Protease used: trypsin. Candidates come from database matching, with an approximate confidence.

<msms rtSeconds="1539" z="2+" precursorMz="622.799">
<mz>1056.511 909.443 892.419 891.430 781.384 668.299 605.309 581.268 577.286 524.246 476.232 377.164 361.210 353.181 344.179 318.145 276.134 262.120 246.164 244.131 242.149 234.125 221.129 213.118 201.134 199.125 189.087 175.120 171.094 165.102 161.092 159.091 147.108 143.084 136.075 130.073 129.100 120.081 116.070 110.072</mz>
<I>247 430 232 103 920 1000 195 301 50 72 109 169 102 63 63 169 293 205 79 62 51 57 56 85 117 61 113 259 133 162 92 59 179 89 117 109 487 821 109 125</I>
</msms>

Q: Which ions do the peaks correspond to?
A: 175.120 is y1 +R | 524.246 is y4 +YAD | 581.268 is y5 +G | 668.299 is y6 +S | 781.384 is y7 +L | 909.443 is y8 +Q | 1056.511 is y9 +F | 189.087 is b2 +ST | 891.430 is y8-H2O | 892.419 is y8-NH3 | 318.145 is b3-H2O | 161.092 is a2 | 242.149 is int QL | 276.134 is int FQ | 120.081 is Imm-F | 136.075 is Imm-Y

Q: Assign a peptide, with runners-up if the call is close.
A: {"STFQLSGYADR": "99%"}

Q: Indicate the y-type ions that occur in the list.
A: y1, y4, y5, y6, y7, y8 and y9.

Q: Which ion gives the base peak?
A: It is y6 at m/z 668.299: the last 6 residues (SGYADR), charge 1+.

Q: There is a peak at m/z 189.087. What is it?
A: You are looking at b2 at m/z 189.087, which corresponds to the first 2 residues (ST), charge 1+.